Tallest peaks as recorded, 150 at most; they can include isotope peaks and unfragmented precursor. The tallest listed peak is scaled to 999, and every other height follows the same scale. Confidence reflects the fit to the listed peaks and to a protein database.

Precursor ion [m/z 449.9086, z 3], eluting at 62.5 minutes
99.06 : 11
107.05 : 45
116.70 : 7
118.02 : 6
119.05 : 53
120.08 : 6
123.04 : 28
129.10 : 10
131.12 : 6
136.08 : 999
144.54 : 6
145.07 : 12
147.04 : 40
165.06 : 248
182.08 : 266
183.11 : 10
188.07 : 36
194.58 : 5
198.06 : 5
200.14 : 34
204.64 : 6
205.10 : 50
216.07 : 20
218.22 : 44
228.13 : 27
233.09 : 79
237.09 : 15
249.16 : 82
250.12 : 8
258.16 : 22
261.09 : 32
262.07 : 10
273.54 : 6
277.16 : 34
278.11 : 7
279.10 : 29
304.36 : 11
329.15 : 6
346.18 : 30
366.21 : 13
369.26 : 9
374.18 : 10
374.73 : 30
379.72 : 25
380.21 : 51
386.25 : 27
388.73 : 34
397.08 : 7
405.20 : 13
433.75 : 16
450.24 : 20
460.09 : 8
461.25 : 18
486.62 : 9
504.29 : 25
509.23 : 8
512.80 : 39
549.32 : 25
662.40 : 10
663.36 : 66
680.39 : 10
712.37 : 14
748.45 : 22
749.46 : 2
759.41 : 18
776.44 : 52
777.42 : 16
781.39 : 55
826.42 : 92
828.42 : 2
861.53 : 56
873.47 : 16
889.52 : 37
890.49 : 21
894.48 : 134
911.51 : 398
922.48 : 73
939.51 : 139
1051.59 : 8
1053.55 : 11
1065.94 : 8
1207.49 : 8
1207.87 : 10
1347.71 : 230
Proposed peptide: RTKYNLYLNY
Probability: 0.99
Modifications: none; Calculated mass: 1346.6983 Da; Matched intensity: 63%; Bond coverage: 7 of 9; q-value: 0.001; Protein match: Something about silencing protein 10 (UTP3, Q9NQZ2); Neutral mass: 1346.704 Da
Assignments: y1 (182.08), b2 (258.16), b3 (386.25), b4 (549.32), b5 (663.36), b6 (776.44), b6(2+) (388.73), b7 (939.51), y2-H2O (278.11), y2-NH3 (279.10), b6-H2O(2+) (379.72), b6-NH3(2+) (380.21), b7-NH3 (922.48), b7-H2O(2+) (461.25), a6 (748.45), a7 (911.51), parent (1347.71), int. NL-CO (200.14), int. NL (228.13), int. LY-CO (249.16), int. LY (277.16), Imm-Y (136.08)

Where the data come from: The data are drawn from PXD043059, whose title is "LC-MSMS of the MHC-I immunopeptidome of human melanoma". Material from Homo sapiens was analysed. Recorded for this sample: extract: MHC class I immunoprecipitated peptides. Protease: none. The mass spectrometer was orbitrap.